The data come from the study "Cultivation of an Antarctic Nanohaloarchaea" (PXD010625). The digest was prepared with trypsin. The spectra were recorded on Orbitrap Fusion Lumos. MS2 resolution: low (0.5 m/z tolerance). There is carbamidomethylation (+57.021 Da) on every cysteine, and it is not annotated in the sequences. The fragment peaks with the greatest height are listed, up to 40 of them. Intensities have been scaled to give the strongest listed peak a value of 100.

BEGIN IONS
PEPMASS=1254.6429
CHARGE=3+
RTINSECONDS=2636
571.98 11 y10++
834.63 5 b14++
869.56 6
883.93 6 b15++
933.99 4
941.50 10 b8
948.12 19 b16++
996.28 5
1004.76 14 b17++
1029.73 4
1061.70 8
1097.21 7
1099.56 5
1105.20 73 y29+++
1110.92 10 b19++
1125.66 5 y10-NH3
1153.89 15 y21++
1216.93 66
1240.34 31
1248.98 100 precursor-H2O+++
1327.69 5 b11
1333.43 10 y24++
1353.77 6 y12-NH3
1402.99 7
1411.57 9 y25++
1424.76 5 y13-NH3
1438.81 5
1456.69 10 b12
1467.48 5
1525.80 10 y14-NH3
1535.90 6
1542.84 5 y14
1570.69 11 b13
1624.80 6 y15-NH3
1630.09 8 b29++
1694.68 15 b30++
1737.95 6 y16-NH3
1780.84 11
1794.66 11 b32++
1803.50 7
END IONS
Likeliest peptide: DAFDIIHERTEENPVQILVTAVENAAPREETVR (very strong)
Modifications: none | Formula: C162H261N47O56 | Error: +1.3 ppm | Share of listed intensity explained: 68% | Cleavages seen: 15 of 32 | Neutral mass: 3760.907 Da | Residues whose order the peaks leave open: D1-D4, I5-E8, T10-E11, L18-V19, T20-E23, N24-E29, T31-V32